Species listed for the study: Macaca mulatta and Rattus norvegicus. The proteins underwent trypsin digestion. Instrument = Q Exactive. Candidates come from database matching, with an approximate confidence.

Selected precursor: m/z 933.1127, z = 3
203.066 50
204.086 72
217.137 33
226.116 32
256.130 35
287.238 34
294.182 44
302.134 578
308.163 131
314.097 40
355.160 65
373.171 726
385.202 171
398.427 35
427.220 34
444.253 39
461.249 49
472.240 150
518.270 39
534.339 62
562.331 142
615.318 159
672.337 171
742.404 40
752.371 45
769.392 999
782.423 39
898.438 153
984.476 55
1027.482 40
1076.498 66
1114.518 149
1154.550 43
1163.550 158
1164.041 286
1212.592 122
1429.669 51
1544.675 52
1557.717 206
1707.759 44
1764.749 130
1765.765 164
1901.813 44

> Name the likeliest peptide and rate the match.
SDVAVPLTLHGYSDLDSEEPGPGGAASR (confidence 0.99)

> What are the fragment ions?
[(203.07, "b2"), (302.13, "b3"), (308.16, "y7^2"), (355.16, "b4-H2O"), (373.17, "b4"), (385.20, "y9^2"), (461.25, "y5"), (472.24, "b5"), (518.27, "y6"), (562.33, "internal PLTLH"), (615.32, "y7"), (672.34, "y8"), (752.37, "y9-NH3"), (769.39, "y9"), (898.44, "y10"), (1027.48, "y11"), (1114.52, "y12"), (1154.55, "y23-H2O^2"), (1163.55, "y23^2"), (1544.68, "y16"), (1707.76, "y17"), (1764.75, "y18"), (1765.77, "y18 iso1"), (1901.81, "y19")]

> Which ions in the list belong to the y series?
y5, y6, y7, y8, y9, y10, y11, y12, y16, y17, y18, y19 and y23.

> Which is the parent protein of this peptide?
MAP6 domain-containing protein 1 (MAP6D1, H9FZZ6, Macaca mulatta), residues 22 to 49.

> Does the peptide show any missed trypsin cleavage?
No, none.